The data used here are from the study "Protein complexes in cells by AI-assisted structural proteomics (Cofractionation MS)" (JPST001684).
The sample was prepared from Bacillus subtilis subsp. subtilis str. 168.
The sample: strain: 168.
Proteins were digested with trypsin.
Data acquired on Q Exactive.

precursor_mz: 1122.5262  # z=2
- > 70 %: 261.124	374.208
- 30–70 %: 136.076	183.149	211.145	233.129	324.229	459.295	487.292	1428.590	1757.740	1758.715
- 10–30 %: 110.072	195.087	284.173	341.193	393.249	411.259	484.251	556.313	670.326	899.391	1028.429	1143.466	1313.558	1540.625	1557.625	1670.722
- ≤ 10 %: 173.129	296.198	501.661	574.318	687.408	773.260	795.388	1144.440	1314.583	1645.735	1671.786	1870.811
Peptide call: YPIISIEDGLDENDWE(+14.02)GHK (prob. 0.90)
Modified residues: methylation on E16
Elemental formula: C100H146N24O35
Monoisotopic mass: 2243.0382 Da
Error: -0.2 ppm
Share of listed intensity explained: 88%
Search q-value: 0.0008
Protein: Enolase (eno, P37869)
Position in protein: 281-299
Species: Bacillus subtilis
Neutral mass: 2243.038 Da
Residues whose order the peaks leave open: Y1-P2, G9-L10, N13-D14, H18-K19
Peaks accounted for:
110.072  imm. H
136.076  imm. Y
183.149  internal PI-CO
195.087  internal GH
211.145  internal PI
233.129  a2
261.124  b2
284.173  y2
324.229  internal PII
341.193  y3
374.208  b3
411.259  internal PIIS
459.295  a4
484.251  y4
487.292  b4
556.313  b5-H2O
574.318  b5
670.326  y5
687.408  b6
899.391  y7
1028.429  y8
1143.466  y9
1313.558  y11
1428.590  y12
1540.625  y13-NH3
1557.625  y13
1670.722  y14
1757.740  y15
1870.811  y16